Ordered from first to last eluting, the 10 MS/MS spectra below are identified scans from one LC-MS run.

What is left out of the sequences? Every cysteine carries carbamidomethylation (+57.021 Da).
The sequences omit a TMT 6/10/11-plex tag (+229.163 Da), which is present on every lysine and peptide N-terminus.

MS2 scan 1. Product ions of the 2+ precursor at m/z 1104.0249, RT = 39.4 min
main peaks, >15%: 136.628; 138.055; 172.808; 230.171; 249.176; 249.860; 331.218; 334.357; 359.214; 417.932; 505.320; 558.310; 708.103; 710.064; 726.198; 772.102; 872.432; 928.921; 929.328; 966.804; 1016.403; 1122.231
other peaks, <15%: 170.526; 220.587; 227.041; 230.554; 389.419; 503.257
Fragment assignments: y2+ = 505.320, b1+ = 359.214, b3+ = 558.310, b6+ = 872.432, a1+ = 331.218, tag ion = 230.171
Candidates:
1. EAQGQEGEEAEEGEEK	90%
Calculated mass: 2206.0279 Da
Cleavages seen: 4 of 15
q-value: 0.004
Order not fixed by the main ion series: A2-Q3, G4-E6, G7-E14, E15-K16

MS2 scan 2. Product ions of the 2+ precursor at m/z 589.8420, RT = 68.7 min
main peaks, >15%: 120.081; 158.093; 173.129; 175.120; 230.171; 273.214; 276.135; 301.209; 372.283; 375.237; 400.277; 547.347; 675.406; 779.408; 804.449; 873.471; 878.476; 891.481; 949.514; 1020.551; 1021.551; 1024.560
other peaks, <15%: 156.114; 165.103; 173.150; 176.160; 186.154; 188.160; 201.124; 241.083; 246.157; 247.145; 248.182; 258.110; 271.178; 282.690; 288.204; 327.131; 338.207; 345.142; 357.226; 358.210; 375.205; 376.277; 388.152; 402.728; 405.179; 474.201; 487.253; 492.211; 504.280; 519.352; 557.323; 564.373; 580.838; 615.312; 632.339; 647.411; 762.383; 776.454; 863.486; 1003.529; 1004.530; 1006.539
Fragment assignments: y1+ = 175.120, y2+ = 288.204, y3+ = 375.237, y4+ = 504.280, y5+ = 632.339, y6+ = 779.408, y7+ = 878.476, b1+ = 301.209, b2+ = 400.277, b3+ = 547.347, b4+ = 675.406, b5+ = 804.449, b6+ = 891.481, y1-NH3+ = 158.093, y2-NH3+ = 271.178, y3-H2O+ = 357.226, y3-NH3+ = 358.210, y4-NH3+ = 487.253, y5-NH3+ = 615.312, y6-NH3+ = 762.383, b6-H2O+ = 873.471, a1+ = 273.214, a2+ = 372.283, a3+ = 519.352, a4+ = 647.411, a5+ = 776.454, a6+ = 863.486, parent-H2O++ = 580.838, int SI-CO = 173.129, int SI = 201.124, int VF = 247.145, int QE = 258.110, int FQ = 276.135, int QES-H2O = 327.131, int QES = 345.142, int VFQ = 375.205, int FQE = 405.179, int FQES = 492.211, immonium F = 120.081, tag ion = 230.171
Candidates:
1. AVFQESIR	99%
Calculated mass: 1177.6658 Da
Cleavages seen: 7 of 7
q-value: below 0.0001
Order not fixed by the main ion series: none

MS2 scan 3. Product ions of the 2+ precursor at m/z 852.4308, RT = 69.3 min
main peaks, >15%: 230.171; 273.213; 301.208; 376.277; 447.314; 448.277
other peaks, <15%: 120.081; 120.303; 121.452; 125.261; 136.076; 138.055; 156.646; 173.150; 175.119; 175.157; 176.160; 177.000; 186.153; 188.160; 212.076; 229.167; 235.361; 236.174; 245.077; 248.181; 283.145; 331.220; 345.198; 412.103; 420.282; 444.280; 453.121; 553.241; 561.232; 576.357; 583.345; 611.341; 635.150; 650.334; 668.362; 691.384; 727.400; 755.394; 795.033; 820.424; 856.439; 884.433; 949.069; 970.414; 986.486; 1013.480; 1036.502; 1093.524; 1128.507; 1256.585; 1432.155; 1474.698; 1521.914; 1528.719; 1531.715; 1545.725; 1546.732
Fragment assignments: y1+ = 376.277, y2+ = 447.314, y3+ = 576.357, y4+ = 691.384, y5+ = 820.424, y7+ = 1036.502, y8+ = 1093.524, y9+ = 1256.585, b1+ = 301.208, b2+ = 448.277, b3+ = 611.341, b4+ = 668.362, b5+ = 755.394, b6+ = 884.433, b7+ = 1013.480, b8+ = 1128.507, a1+ = 273.213, a2+ = 420.282, a3+ = 583.345, a5+ = 727.400, a6+ = 856.439, int ED = 245.077, immonium F = 120.081, immonium Y = 136.076, tag ion = 230.171
Candidates:
1. AFYGSEEDEAK	99%
Calculated mass: 1702.8456 Da
Cleavages seen: 10 of 10
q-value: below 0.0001
Order not fixed by the main ion series: none

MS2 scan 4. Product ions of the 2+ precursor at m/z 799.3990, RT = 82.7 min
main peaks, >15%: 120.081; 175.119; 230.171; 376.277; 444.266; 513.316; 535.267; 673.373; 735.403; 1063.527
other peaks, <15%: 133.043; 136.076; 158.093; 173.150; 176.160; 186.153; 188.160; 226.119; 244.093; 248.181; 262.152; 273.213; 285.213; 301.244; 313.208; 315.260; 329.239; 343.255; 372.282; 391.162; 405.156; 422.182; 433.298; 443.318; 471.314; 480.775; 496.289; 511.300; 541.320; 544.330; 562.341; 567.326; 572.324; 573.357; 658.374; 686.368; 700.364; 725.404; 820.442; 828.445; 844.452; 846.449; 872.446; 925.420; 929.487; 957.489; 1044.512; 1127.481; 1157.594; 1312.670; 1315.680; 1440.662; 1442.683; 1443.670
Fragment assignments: y1+ = 175.119, y2+ = 262.152, y3+ = 422.182, y4+ = 535.267, y7+ = 925.420, y9+ = 1127.481, b1+ = 343.255, b2+ = 471.314, b4+ = 673.373, b5+ = 820.442, b7+ = 1063.527, y1-NH3+ = 158.093, y3-NH3+ = 405.156, b3-NH3+ = 541.320, a1+ = 315.260, a2+ = 443.318, int DFQ = 391.162, immonium F = 120.081, immonium C(cam) = 133.043, tag ion = 230.171
Candidates:
1. LQSDFQDLCSR	99%
Calculated mass: 1596.7769 Da
Cleavages seen: 8 of 10
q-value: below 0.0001
Order not fixed by the main ion series: S3-D4, Q6-D7

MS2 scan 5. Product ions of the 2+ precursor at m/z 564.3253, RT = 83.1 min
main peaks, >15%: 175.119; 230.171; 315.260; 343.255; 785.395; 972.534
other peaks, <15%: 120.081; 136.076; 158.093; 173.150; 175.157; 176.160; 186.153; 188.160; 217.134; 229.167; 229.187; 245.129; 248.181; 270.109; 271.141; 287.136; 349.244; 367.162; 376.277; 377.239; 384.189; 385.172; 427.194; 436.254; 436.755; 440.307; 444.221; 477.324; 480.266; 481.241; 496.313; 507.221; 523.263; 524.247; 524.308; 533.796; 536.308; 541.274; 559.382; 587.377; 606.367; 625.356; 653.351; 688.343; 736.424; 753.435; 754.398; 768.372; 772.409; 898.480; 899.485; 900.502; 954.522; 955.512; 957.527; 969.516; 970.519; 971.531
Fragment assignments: y1+ = 175.119, y4+ = 444.221, y5+ = 541.274, y5++ = 271.141, y6+ = 688.343, y7+ = 785.395, b1+ = 343.255, b2+ = 440.307, b3+ = 587.377, y1-NH3+ = 158.093, y4-NH3+ = 427.194, y5-H2O+ = 523.263, y5-NH3+ = 524.247, y7-NH3+ = 768.372, a1+ = 315.260, a3+ = 559.382, int PGD = 270.109, int PPGD = 367.162, immonium F = 120.081, tag ion = 230.171
Candidates:
1. LPFPPGDR	99%
Calculated mass: 1126.6338 Da
Cleavages seen: 5 of 7
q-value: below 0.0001
Order not fixed by the main ion series: P5-D7

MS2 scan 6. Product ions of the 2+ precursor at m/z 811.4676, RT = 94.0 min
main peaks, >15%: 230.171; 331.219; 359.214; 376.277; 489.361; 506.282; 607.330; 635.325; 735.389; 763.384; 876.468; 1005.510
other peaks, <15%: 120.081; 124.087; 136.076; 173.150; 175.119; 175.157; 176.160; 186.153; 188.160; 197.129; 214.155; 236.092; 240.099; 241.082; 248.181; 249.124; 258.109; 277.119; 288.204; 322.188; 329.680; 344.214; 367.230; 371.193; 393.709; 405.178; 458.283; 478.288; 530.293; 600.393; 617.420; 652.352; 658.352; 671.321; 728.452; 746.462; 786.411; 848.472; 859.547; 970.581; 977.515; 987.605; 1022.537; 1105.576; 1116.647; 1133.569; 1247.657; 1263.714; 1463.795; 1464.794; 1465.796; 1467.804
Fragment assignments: y1+ = 376.277, y2+ = 489.361, y3+ = 617.420, y4+ = 746.462, y5+ = 859.547, y6+ = 987.605, y7+ = 1116.647, y8+ = 1263.714, b1+ = 359.214, b2+ = 506.282, b3+ = 635.325, b4+ = 763.384, b5+ = 876.468, b6+ = 1005.510, b7+ = 1133.569, y3-NH3+ = 600.393, y4-H2O+ = 728.452, y6-NH3+ = 970.581, a1+ = 331.219, a2+ = 478.288, a3+ = 607.330, a4+ = 735.389, a5+ = 848.472, a6+ = 977.515, a7+ = 1105.576, int EQ-H2O = 240.099, int FE-CO = 249.124, int EQ = 258.109, int FE = 277.119, int EQI = 371.193, int FEQ = 405.178, immonium F = 120.081, tag ion = 230.171
Candidates:
1. EFEQIEQLK	99%
Calculated mass: 1620.9129 Da
Cleavages seen: 8 of 8
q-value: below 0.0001
Order not fixed by the main ion series: none

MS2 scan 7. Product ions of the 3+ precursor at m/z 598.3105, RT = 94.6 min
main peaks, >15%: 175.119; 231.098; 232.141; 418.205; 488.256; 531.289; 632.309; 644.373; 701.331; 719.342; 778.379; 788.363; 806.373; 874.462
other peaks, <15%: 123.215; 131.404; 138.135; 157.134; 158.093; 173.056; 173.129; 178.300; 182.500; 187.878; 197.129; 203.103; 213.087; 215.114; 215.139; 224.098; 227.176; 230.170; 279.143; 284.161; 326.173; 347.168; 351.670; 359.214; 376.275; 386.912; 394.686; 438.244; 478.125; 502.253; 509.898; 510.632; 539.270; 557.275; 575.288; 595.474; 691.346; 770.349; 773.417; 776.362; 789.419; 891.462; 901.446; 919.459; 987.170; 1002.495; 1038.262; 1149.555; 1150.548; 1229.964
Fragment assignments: y1+ = 175.119, y2+ = 232.141, y3+ = 347.168, y4+ = 418.205, y5+ = 531.289, y6+ = 644.373, y7+ = 773.417, y8+ = 874.462, b1+ = 359.214, b2+ = 488.256, b3+ = 575.288, b4+ = 632.309, b5+ = 719.342, b6+ = 806.373, b7+ = 919.459, b9+ = 1149.555, y1-NH3+ = 158.093, y2-NH3+ = 215.114, b3-H2O+ = 557.275, b5-H2O+ = 701.331, b6-H2O+ = 788.363, b7-H2O+ = 901.446, b8-H2O+ = 1002.495, a5+ = 691.346, a6+ = 778.379, a7+ = 891.462, int DG = 173.056, int LT-H2O = 197.129, int TE-CO = 203.103, int TE-H2O = 213.087, int LT = 215.139, int IL = 227.176, int TE = 231.098, tag ion = 230.170
Candidates:
1. EESGSSLTEILADGR	99%
Calculated mass: 1791.9053 Da
Cleavages seen: 14 of 14
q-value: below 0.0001
Order not fixed by the main ion series: none

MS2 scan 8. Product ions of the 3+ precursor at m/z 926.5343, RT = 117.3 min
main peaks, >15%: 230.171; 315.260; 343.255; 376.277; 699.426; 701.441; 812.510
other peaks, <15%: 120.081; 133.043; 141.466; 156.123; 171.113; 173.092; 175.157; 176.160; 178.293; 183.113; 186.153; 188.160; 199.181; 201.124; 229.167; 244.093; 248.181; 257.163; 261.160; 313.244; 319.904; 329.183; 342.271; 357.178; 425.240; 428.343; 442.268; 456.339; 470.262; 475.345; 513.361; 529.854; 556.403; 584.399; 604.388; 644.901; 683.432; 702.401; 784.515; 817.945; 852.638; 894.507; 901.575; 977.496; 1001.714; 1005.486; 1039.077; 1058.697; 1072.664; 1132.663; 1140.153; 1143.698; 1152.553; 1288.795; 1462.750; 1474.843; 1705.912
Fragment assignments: y1+ = 376.277, y2+ = 475.345, y3+ = 604.388, y4+ = 701.441, y5+ = 1058.697, y5++ = 529.854, y7+ = 1288.795, y7++ = 644.901, y9+ = 1474.843, y10++ = 817.945, y11+ = 1705.912, b1+ = 343.255, b2+ = 456.339, b3+ = 513.361, b4+ = 584.399, b5+ = 699.426, b6+ = 812.510, b8+ = 1072.664, b9+ = 1143.698, b15++ = 1039.077, y4-H2O+ = 683.432, a1+ = 315.260, a2+ = 428.343, a4+ = 556.403, a6+ = 784.515, int LG = 171.113, int GAD = 244.093, int IF = 261.160, int LGAD = 357.178, immonium F = 120.081, immonium C(cam) = 133.043, tag ion = 230.171
Candidates:
1. ILGADLIFACGETEKPEVK	99%
Calculated mass: 2776.5653 Da
Cleavages seen: 15 of 18
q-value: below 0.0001
Order not fixed by the main ion series: I7-F8, G11-E12, T13-E14

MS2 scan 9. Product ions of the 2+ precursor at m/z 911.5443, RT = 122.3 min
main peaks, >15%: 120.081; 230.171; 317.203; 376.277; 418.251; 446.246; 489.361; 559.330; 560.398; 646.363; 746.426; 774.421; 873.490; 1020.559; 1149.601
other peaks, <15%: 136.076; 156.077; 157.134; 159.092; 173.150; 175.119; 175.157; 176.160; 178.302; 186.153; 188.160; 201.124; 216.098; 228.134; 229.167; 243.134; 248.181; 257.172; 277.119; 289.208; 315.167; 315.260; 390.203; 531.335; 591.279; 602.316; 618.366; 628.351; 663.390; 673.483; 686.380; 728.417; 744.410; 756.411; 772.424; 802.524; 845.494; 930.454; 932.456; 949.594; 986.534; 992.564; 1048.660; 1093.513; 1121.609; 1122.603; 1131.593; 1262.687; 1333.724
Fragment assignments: y1+ = 376.277, y2+ = 489.361, y3+ = 560.398, y4+ = 673.483, y5+ = 802.524, y6+ = 949.594, y7+ = 1048.660, b1+ = 317.203, b2+ = 446.246, b3+ = 559.330, b4+ = 646.363, b5+ = 774.421, b6+ = 873.490, b7+ = 1020.559, b8+ = 1149.601, b9+ = 1262.687, b10+ = 1333.724, b4-H2O+ = 628.351, b5-H2O+ = 756.411, b8-H2O+ = 1131.593, a1+ = 289.208, a2+ = 418.251, a3+ = 531.335, a4+ = 618.366, a5+ = 746.426, a6+ = 845.494, a7+ = 992.564, a8+ = 1121.609, int IS = 201.124, int SQ = 216.098, int QV = 228.134, int EI = 243.134, int FE = 277.119, int SQV = 315.167, int FEI = 390.203, immonium F = 120.081, tag ion = 230.171, a8+ isotope = 1122.603
Candidates:
1. SEISQVFEIALK	99%
Calculated mass: 1821.0653 Da
Cleavages seen: 11 of 11
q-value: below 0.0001
Order not fixed by the main ion series: none

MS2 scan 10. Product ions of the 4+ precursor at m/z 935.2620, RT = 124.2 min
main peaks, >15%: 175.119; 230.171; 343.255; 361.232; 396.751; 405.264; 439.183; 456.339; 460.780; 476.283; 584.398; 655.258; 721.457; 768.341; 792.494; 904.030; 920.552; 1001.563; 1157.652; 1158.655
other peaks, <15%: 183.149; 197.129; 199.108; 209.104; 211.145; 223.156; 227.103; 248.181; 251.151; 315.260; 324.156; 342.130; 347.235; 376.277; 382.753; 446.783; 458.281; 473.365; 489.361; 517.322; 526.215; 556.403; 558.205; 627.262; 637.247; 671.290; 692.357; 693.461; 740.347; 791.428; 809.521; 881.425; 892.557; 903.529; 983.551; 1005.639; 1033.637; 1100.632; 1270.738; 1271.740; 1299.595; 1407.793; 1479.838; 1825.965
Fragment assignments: y1+ = 175.119, y4+ = 476.283, y6+ = 692.357, y7+ = 791.428, y9+ = 1001.563, y10+ = 1100.632, y11+ = 1157.652, y12+ = 1270.738, y13+ = 1407.793, b1+ = 343.255, b2+ = 456.339, b3+ = 584.398, b4+ = 721.457, b4++ = 361.232, b5+ = 792.494, b5++ = 396.751, b6+ = 920.552, b6++ = 460.780, b7+ = 1033.637, b7++ = 517.322, y9-H2O+ = 983.551, b6-NH3+ = 903.529, a1+ = 315.260, a3+ = 556.403, a4+ = 693.461, a6+ = 892.557, a7+ = 1005.639, int IP-CO = 183.149, int VP = 197.129, int PE-CO = 199.108, int HA = 209.104, int IP = 211.145, int HL-CO = 223.156, int PE = 227.103, int HL = 251.151, int PPE = 324.156, int PED = 342.130, int PPED = 439.183, int PPEDS = 526.215, int PEDSE = 558.205, int PPEDSE = 655.258, int PEDSEI = 671.290, tag ion = 230.171, y11+ isotope = 1158.655, y12+ isotope = 1271.740
Candidates:
1. LIQHAQIPPEDSEIITNMAHLGVPIVTDSTLR	99%
Calculated mass: 3737.0025 Da
Cleavages seen: 16 of 31
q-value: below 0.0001
Order not fixed by the main ion series: P8-A19, P24-I25, T27-D28, S29-L31

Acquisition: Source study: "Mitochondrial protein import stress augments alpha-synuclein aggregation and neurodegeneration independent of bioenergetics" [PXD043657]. Source organism: Mus musculus. Conditions of this sample: material: spinal cord, Triton X-100 insoluble fraction; extract: 0.5% Triton X-100 insoluble fraction. Digest: trypsin. The data come from Orbitrap Fusion Lumos.